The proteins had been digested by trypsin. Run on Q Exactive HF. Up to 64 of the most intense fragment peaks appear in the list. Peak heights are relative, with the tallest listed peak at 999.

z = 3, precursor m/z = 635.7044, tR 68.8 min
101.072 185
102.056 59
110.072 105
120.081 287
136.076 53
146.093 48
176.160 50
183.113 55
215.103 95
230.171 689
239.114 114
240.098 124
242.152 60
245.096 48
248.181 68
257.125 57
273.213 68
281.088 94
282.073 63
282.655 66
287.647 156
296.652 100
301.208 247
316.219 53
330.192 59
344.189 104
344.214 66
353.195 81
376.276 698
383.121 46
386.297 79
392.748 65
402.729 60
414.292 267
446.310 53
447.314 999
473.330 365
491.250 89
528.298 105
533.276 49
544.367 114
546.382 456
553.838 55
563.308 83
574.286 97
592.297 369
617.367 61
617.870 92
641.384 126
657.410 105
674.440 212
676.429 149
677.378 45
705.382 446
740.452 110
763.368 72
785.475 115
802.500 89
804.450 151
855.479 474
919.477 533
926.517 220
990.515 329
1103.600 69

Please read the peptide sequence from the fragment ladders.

The precursor ion at m/z 635.7044 carries charge 3+, so its neutral mass is 1904.091 Da.

Here is the y series, read from the C-terminus and starting from water plus a proton (19.018):
y1 376.276: +357.258 = K(+229.16)
y2 447.314: +71.038 = A
y3 546.382: +99.068 = V
y4 674.440: +128.058 = Q
y5 802.500: +128.060 = Q
Subtract the last y ion from the whole peptide (MH+): 1102.60 = an unassigned stretch

b series, N-terminal residue first, counted from a proton (1.007):
b1 344.214: +343.207 = N with the terminal +229.16
b2 491.250: +147.036 = M(+15.99)
b3 592.297: +101.047 = T
b4 705.382: +113.085 = L/I
b5 804.450: +99.068 = V
b6 919.477: +115.027 = D
b7 990.515: +71.038 = A
b8 1103.600: +113.085 = L/I

The match is the peptide [TMT6plex]-NM[Oxidation]TLVDAIQQVAK[TMT6plex]. Its calculated mass is 1904.081 Da. Caveat: nothing in these steps tells L from I.

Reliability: 0.99
Assignments: 101.072 [imm(Q)], 215.103 [internal VD], 230.171 [whole tag], 242.152 [internal IQ], 257.125 [internal QQ], 316.219 [a1+], 344.214 [b1+], 376.276 [y1+], 447.314 [y2+], 491.250 [b2+], 528.298 [b3-CH4SO+], 546.382 [y3+], 574.286 [b3-H2O+], 592.297 [b3+], 641.384 [b4-CH4SO+], 657.410 [y10++], 674.440 [y4+], 705.382 [b4+], 740.452 [b5-CH4SO+], 785.475 [y5-NH3+], 802.500 [y5+], 804.450 [b5+], 855.479 [b6-CH4SO+], 919.477 [b6+], 926.517 [b7-CH4SO+], 990.515 [b7+], 1103.600 [b8+]